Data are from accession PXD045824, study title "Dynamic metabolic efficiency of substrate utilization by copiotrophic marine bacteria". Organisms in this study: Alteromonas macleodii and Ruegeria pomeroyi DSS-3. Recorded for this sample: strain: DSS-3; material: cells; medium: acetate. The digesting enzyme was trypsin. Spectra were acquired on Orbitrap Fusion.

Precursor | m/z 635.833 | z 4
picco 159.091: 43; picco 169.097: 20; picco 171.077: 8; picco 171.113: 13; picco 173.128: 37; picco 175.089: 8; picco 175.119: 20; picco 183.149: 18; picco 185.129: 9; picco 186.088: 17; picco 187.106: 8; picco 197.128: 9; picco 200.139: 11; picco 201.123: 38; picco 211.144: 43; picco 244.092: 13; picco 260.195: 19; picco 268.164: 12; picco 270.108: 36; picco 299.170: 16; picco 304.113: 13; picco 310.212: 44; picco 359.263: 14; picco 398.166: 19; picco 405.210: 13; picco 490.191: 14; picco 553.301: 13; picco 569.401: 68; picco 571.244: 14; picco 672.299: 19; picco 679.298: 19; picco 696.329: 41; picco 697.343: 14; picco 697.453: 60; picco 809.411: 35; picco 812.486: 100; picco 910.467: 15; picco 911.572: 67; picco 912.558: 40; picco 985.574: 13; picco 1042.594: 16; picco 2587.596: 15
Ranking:
1) VTSDWTPGDQLANLMVDGAPLVLK [90%]
Elemental formula: C113H182N28O36S; Monoisotopic mass: 2539.2992 Da; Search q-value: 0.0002; Species: Ruegeria pomeroyi
Labelled peaks:
| m/z | ion |
|---|---|
| 260.195 | y2 |
| 359.263 | y3 |
| 569.401 | y5 |
| 697.453 | y7 |
| 812.486 | y8 |
| 1042.594 | y10 |
| 201.123 | b2 |
| 571.244 | b5-H2O |
| 672.299 | b6-H2O |
| 173.128 | a2 |
| 169.097 | int(AP) |
| 183.149 | int(PL-CO) |
| 185.129 | int(LA) |
| 186.088 | int(AN) |
| 211.144 | int(PL) |
| 244.092 | int(DQ) |
| 270.108 | int(PGD) |
| 299.170 | int(LAN) |
| 304.113 | int(TSD) |
| 310.212 | int(PLV) |
| 398.166 | int(PGDQ) |
| 490.191 | int(TSDW) |
| 159.091 | immonium W |